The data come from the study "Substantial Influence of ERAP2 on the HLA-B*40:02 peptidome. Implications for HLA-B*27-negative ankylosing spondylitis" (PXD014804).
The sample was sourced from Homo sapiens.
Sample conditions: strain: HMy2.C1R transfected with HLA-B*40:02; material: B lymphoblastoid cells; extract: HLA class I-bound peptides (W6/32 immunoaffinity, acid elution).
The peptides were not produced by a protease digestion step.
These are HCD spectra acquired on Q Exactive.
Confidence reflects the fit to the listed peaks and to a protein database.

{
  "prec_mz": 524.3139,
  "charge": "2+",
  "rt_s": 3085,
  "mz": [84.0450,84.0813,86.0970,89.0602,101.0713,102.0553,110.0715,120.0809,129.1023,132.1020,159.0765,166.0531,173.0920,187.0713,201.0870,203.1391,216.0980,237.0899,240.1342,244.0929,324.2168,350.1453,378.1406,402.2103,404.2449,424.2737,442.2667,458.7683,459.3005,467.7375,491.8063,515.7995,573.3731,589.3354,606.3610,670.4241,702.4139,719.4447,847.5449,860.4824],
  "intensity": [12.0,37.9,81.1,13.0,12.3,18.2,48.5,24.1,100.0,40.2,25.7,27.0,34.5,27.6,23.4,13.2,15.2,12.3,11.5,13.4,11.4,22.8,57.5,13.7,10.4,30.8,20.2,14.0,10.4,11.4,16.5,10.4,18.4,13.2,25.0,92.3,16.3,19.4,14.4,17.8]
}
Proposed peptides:
  AEKLFKQAL (confidence 99%)
Modifications: none
Calculated mass: 1046.6124 Da
Precursor error: +0.8 ppm
Intensity explained: 44%
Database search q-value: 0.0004
Source protein: Suppressor of tumorigenicity 7 protein (ST7, Q9NRC1)
Neutral mass: 1046.613 Da
Explained peaks: 132.1020 [y1] | 203.1391 [y2] | 606.3610 [y5] | 719.4447 [y6] | 847.5449 [y7] | 424.2737 [y7^2] | 201.0870 [b2] | 442.2667 [b4] | 589.3354 [b5] | 458.7683 [b8^2] | 702.4139 [y6-NH3] | 173.0920 [a2] | 515.7995 [precursor-NH3^2] | 84.0450 [imm. E-H2O] | 84.0813 [imm. K-NH3] | 86.0970 [imm. L/I] | 101.0713 [imm. Q] | 102.0553 [imm. E] | 120.0809 [imm. F]